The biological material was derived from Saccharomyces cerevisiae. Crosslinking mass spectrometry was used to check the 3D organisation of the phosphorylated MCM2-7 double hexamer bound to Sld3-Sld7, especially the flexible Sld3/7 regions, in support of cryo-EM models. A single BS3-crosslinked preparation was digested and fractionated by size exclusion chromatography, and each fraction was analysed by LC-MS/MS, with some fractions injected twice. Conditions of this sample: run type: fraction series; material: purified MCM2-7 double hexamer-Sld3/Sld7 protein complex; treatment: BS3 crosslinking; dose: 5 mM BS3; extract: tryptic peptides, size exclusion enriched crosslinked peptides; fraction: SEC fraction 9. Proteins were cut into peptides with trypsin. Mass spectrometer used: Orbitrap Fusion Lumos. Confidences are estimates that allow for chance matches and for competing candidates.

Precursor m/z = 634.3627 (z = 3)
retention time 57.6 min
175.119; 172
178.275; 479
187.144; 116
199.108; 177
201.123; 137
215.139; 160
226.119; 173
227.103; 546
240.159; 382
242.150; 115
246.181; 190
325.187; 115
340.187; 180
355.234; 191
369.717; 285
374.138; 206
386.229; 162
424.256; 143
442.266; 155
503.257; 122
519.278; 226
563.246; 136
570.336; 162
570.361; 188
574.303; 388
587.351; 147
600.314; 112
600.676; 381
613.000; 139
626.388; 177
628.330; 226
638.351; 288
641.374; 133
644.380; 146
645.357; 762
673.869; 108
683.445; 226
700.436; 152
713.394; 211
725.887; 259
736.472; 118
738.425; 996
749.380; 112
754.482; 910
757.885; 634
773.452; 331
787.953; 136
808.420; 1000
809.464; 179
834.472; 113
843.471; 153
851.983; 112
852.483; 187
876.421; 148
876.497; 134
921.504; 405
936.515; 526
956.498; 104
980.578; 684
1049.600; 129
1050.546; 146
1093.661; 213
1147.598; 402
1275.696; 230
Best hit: LAK[Acetyl]SIAPEIYGNLDVKK
Confidence: 30%
Also possible: [Acetyl]-LAKSIAPEIYGNLDVKK (10%)
Annotation for the leading candidate:
175.119; 172 [none]
178.275; 479 [none]
187.144; 116 [none]
199.108; 177 [none]
201.123; 137 [none]
215.139; 160 [none]
226.119; 173 [none]
227.103; 546 [none]
240.159; 382 [none]
242.150; 115 [none]
246.181; 190 [none]
325.187; 115 [none]
340.187; 180 [none]
355.234; 191 [b3]
369.717; 285 [none]
374.138; 206 [none]
386.229; 162 [none]
424.256; 143 [b4-H2O]
442.266; 155 [b4]
503.257; 122 [none]
519.278; 226 [none]
563.246; 136 [none]
570.336; 162 [none]
570.361; 188 [none]
574.303; 388 [none]
587.351; 147 [none]
600.314; 112 [none]
600.676; 381 [none]
613.000; 139 [none]
626.388; 177 [b6]
628.330; 226 [none]
638.351; 288 [y11^2]
641.374; 133 [none]
644.380; 146 [none]
645.357; 762 [none]
673.869; 108 [y12^2]
683.445; 226 [none]
700.436; 152 [none]
713.394; 211 [none]
725.887; 259 [none]
736.472; 118 [none]
738.425; 996 [none]
749.380; 112 [none]
754.482; 910 [none]
757.885; 634 [none]
773.452; 331 [y7]
787.953; 136 [none]
808.420; 1000 [none]
809.464; 179 [none]
834.472; 113 [b8-H2O]
843.471; 153 [none]
851.983; 112 [none]
852.483; 187 [b8]
876.421; 148 [none]
876.497; 134 [none]
921.504; 405 [none]
936.515; 526 [y8]
956.498; 104 [none]
980.578; 684 [none]
1049.600; 129 [y9]
1050.546; 146 [none]
1093.661; 213 [none]
1147.598; 402 [none]
1275.696; 230 [y11]